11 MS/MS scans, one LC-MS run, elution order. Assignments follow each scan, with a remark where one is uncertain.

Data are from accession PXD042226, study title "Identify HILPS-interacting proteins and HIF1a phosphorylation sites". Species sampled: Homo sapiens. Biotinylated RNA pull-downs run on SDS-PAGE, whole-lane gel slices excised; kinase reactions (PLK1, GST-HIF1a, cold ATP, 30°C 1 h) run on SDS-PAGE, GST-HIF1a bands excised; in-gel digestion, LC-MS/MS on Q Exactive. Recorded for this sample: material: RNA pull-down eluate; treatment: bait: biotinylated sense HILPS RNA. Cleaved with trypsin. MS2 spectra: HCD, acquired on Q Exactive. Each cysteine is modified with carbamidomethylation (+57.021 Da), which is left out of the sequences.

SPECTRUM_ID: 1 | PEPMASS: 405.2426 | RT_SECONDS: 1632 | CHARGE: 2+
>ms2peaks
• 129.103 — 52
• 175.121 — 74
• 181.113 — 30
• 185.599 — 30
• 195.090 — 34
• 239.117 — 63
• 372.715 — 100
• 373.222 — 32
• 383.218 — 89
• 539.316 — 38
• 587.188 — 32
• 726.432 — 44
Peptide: KAVQAHR - likely
Peak labels: 175.121 -> y1; 383.218 -> y3

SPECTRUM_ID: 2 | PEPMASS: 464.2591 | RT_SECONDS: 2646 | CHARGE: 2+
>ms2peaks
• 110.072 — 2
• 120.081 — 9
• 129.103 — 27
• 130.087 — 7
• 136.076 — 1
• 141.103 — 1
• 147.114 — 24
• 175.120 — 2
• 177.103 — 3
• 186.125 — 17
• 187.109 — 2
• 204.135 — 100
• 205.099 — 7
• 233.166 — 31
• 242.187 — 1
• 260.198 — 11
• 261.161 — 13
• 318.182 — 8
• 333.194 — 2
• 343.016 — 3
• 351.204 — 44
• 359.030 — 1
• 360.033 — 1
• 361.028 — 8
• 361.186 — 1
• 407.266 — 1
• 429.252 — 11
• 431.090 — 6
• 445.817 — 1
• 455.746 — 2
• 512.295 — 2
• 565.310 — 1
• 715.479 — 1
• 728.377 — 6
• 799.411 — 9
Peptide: KAYNYIR - very likely
Chemical formula: C43H66N12O11
Share of listed intensity explained: 6%
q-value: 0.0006
Peak labels: 136.076 -> imm. Y; 175.120 -> y1; 455.746 -> p-NH3++; 565.310 -> y4; 728.377 -> y5; 799.411 -> y6

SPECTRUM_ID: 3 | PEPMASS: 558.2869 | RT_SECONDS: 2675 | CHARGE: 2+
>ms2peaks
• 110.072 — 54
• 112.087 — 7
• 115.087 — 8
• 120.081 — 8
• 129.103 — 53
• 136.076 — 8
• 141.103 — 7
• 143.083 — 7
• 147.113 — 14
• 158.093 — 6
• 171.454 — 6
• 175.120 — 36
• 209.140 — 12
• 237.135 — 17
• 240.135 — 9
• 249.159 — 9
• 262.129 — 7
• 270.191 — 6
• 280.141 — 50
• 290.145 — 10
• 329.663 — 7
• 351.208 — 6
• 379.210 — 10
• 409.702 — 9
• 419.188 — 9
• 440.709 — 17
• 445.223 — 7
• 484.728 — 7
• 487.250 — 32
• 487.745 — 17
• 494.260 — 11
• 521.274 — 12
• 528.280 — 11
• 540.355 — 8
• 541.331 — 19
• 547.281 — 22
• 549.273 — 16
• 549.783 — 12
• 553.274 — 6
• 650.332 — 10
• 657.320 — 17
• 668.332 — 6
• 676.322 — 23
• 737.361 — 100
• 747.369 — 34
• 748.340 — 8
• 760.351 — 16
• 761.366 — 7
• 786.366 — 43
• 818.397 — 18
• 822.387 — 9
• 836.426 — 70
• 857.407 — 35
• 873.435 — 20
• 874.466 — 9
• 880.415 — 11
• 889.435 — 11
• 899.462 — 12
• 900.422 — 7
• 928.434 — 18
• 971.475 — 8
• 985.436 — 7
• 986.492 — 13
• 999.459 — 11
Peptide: AAHVSEQFAR - near certain
Chemical formula: C48H74N16O15
Share of listed intensity explained: 40%
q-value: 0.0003
Peak labels: 110.072 -> imm. H; 112.087 -> imm. R-NH3; 115.087 -> a2; 120.081 -> imm. F; 143.083 -> b2; 158.093 -> y1-NH3; 175.120 -> y1; 262.129 -> b3-H2O; 280.141 -> b3; 379.210 -> b4; 487.250 -> y8++; 521.274 -> y4; 549.273 -> p-H2O++; 650.332 -> y5; 737.361 -> y6; 836.426 -> y7
Likely co-fragmented peptide: RLEEEEAAAEKEDR, 3+, precursor 558.94. Ions: 270.191 -> b2; 290.145 -> y2; 419.188 -> y3; 528.280 -> b4; 657.320 -> b5; 747.369 -> y6; 786.366 -> b6; 857.407 -> b7; 889.435 -> y8

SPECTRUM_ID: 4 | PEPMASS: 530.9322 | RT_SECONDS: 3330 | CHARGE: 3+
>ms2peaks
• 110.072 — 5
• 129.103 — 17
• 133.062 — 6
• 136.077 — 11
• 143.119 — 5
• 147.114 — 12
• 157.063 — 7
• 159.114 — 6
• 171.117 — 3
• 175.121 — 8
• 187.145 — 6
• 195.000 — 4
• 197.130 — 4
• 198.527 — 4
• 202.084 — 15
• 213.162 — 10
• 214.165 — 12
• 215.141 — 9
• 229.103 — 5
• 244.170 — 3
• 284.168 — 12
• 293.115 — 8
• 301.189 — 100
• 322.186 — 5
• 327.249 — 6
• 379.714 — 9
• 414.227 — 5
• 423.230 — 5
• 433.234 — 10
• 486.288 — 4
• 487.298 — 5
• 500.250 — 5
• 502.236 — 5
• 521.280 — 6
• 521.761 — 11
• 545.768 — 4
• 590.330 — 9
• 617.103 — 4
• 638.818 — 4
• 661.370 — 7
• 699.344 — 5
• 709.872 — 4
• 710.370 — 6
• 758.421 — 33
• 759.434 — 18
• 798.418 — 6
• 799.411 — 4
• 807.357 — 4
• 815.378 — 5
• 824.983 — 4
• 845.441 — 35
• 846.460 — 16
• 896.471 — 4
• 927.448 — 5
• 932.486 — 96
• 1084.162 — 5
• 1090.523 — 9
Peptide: SNISVYEVDGKDHK - very likely
Chemical formula: C68H107N19O25
Share of listed intensity explained: 15%
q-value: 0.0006
Peak labels: 110.072 -> imm. H; 129.103 -> y1-H2O; 136.077 -> imm. Y; 147.114 -> y1; 202.084 -> b2; 545.768 -> y9++; 638.818 -> y11++; 699.344 -> y6; 798.418 -> y7; 927.448 -> y8; 1090.523 -> y9

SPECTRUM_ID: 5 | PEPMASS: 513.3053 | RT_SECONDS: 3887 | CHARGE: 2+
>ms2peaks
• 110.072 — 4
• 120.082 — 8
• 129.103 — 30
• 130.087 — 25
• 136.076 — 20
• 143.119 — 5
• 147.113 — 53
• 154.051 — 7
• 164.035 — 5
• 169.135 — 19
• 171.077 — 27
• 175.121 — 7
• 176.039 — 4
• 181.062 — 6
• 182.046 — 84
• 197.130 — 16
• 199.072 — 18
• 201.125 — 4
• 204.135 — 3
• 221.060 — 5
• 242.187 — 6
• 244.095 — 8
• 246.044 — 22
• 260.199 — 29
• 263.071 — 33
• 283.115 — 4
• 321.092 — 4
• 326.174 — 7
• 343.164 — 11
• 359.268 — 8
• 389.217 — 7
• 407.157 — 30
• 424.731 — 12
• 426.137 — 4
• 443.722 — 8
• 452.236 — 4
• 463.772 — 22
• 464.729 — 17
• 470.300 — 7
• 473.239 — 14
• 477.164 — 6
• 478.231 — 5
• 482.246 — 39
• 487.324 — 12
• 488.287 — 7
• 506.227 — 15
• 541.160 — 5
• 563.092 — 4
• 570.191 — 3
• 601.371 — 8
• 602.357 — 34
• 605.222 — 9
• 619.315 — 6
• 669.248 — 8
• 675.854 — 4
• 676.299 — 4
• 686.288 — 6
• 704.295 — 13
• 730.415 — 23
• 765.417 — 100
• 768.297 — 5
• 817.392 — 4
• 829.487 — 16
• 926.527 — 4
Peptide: VPVEIVGQGK - near certain
Chemical formula: C46H80N12O14
Share of listed intensity explained: 25%
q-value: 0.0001
Peak labels: 129.103 -> y1-H2O; 130.087 -> y1-NH3; 147.113 -> y1; 169.135 -> a2; 197.130 -> b2; 204.135 -> y2; 326.174 -> int(PVE); 389.217 -> y4; 463.772 -> y9++; 488.287 -> y5; 601.371 -> y6; 730.415 -> y7; 829.487 -> y8
Likely co-fragmented peptide: DM[+15.9949]YDQVLK, 2+, precursor 514.24. Ions: 260.199 -> y2; 263.071 -> b2; 359.268 -> y3; 426.137 -> b3; 487.324 -> y4; 541.160 -> b4; 602.357 -> y5; 765.417 -> y6; 768.297 -> b6

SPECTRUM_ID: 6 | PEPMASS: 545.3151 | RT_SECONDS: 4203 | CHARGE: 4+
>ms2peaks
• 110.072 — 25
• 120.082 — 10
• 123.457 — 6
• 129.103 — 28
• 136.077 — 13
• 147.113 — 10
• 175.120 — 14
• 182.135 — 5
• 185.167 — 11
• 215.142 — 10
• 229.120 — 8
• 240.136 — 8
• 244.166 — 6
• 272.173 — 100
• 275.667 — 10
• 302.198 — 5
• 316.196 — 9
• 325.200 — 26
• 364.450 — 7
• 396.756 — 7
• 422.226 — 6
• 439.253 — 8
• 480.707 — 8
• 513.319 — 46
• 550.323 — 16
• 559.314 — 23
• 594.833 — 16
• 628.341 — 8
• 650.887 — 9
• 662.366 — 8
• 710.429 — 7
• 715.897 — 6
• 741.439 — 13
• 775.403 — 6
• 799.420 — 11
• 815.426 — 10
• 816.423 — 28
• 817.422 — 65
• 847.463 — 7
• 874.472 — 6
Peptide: RHQKVVEIAPAAHLDPQLR - near certain
Chemical formula: C96H160N32O26
Share of listed intensity explained: 39%
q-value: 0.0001
Peak labels: 110.072 -> imm. H; 175.120 -> y1; 240.136 -> int(APA); 275.667 -> b4++; 316.196 -> b5-H2O++; 325.200 -> b5++; 422.226 -> b3; 439.253 -> b7++; 513.319 -> y4; 550.323 -> b4; 559.314 -> y10++; 594.833 -> y11++; 628.341 -> y5; 650.887 -> b12++; 715.897 -> y13++; 741.439 -> y6

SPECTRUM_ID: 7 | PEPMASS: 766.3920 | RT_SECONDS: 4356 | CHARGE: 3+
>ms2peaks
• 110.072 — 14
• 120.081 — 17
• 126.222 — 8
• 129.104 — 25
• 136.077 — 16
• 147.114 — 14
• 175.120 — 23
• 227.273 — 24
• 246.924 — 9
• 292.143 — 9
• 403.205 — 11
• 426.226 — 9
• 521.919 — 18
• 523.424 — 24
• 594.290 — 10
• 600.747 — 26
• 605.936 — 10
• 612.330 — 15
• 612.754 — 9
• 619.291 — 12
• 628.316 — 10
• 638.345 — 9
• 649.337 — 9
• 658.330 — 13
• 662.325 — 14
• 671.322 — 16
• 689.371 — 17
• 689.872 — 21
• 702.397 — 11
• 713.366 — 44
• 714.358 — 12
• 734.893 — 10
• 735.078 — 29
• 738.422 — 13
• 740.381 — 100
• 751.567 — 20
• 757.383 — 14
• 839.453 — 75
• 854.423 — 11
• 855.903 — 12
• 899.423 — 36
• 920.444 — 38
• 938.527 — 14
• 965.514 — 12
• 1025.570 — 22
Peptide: SPLDKDTYPPSASVVGASVGGHR - very likely
Chemical formula: C99H157N29O34
Share of listed intensity explained: 45%
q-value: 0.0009
Peak labels: 110.072 -> imm. H; 136.077 -> imm. Y; 175.120 -> y1; 426.226 -> y4; 612.330 -> y6; 671.322 -> b13-H2O++; 689.371 -> y15++; 689.872 -> y15++ 13C; 740.381 -> y8; 757.383 -> b7; 839.453 -> y9; 920.444 -> b8; 938.527 -> y10; 1025.570 -> y11

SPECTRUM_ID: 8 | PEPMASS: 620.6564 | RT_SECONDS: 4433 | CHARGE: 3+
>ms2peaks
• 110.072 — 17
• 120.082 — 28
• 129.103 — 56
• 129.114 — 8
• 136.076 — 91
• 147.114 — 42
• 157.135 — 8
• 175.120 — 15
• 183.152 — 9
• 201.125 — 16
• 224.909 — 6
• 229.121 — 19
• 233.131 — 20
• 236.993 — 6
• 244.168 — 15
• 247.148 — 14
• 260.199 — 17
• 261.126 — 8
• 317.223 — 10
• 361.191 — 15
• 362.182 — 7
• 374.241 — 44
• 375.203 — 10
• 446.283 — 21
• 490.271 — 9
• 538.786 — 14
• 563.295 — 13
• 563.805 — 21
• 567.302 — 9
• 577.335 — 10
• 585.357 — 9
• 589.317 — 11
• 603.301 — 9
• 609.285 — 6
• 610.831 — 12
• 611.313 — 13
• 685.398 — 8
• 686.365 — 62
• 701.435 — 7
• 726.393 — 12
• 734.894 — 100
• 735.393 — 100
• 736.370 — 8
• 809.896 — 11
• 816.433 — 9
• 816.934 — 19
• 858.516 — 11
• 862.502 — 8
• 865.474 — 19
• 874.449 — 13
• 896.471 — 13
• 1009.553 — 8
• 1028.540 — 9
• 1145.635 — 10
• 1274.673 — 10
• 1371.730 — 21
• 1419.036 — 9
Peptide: IDYPPEFHQRPGYLK - near certain
Chemical formula: C88H126N22O23
Share of listed intensity explained: 58%
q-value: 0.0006
Peak labels: 110.072 -> imm. H; 120.082 -> imm. F; 129.103 -> y1-H2O; 129.114 -> imm. R; 136.076 -> imm. Y; 147.114 -> y1; 201.125 -> a2; 229.121 -> b2; 233.131 -> int(YP-CO); 260.199 -> y2; 261.126 -> int(YP); 577.335 -> y5; 686.365 -> y11++; 734.894 -> y12++; 735.393 -> y12++ 13C; 816.433 -> y13++; 1145.635 -> y9; 1274.673 -> y10; 1371.730 -> y11

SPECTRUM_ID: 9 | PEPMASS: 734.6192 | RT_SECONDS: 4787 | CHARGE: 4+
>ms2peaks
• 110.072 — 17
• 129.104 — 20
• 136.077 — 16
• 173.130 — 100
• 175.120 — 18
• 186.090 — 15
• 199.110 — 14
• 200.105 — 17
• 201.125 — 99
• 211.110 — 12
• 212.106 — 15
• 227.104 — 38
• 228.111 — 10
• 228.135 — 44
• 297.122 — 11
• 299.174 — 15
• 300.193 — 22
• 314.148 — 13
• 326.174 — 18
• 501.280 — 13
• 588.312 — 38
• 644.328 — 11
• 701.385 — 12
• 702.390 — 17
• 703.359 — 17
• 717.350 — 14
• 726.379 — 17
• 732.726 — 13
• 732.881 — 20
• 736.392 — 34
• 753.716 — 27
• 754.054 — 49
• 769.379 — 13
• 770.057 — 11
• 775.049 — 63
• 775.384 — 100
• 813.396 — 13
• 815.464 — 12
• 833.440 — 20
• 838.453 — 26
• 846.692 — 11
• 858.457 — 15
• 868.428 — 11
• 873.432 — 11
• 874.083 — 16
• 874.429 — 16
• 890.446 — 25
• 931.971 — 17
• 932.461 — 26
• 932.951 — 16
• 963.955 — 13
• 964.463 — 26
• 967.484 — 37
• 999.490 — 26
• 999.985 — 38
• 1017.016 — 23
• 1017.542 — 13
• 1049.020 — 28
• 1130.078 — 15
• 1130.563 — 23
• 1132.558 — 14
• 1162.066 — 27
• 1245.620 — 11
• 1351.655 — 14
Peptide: SLVQANPEVAM[+15.9949]DSIIHM[+15.9949]TQHISPTQR - near certain
Chemical formula: C123H203N37O42S2
Share of listed intensity explained: 55%
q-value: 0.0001
Peak labels: 110.072 -> imm. H; 173.130 -> a2; 175.120 -> y1; 201.125 -> b2; 299.174 -> int(VQA); 300.193 -> b3; 314.148 -> int(QAN); 326.174 -> int(PEV); 501.280 -> y4; 588.312 -> y5; 732.881 -> y12++; 775.049 -> y20+++; 775.384 -> y20+++ 13C; 838.453 -> y7; 890.446 -> y15++; 931.971 -> y16-CH4SO++; 963.955 -> y16++; 964.463 -> y16++ 13C; 967.484 -> y17-CH4SO++; 999.490 -> y17++; 999.985 -> y17++ 13C; 1017.016 -> y18-CH4SO++; 1049.020 -> y18++; 1162.066 -> y20++; 1245.620 -> y22-H2O++; 1351.655 -> y11

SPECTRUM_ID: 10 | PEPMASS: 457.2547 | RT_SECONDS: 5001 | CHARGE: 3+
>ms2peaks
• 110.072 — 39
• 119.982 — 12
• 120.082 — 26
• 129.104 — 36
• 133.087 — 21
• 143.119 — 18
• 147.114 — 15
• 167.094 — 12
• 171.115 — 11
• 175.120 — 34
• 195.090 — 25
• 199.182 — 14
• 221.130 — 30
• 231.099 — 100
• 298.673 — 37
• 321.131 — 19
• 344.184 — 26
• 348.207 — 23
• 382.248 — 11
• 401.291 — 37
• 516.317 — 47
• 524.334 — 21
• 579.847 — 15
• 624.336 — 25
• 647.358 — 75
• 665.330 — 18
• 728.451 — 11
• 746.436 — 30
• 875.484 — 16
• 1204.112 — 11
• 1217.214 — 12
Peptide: GHMKAVVMDLLR - near certain
Chemical formula: C59H104N18O15S2
Share of listed intensity explained: 39%
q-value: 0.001
Peak labels: 110.072 -> imm. H; 167.094 -> a2; 175.120 -> y1; 195.090 -> b2; 401.291 -> y3; 516.317 -> y4; 624.336 -> b6; 647.358 -> y5; 746.436 -> y6

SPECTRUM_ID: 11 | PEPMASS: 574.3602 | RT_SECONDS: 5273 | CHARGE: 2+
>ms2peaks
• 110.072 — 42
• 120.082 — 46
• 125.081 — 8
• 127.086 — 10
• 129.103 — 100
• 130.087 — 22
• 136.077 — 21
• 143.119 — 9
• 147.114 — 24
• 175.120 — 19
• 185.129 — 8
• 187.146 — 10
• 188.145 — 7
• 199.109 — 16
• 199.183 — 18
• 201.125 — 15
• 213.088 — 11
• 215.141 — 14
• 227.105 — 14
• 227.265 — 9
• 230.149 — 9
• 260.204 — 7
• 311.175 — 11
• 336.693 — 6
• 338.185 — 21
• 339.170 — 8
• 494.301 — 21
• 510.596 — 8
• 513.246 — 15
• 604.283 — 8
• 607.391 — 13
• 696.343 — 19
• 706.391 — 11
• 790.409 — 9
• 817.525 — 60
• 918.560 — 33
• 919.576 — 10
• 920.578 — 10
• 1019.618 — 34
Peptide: KTTPLLSFLK - near certain
Chemical formula: C55H94N12O14
Share of listed intensity explained: 50%
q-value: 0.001
Peak labels: 120.082 -> imm. F; 129.103 -> y1-H2O; 130.087 -> y1-NH3; 147.114 -> y1; 230.149 -> b2; 260.204 -> y2; 494.301 -> y4; 607.391 -> y5; 817.525 -> y7; 918.560 -> y8; 1019.618 -> y9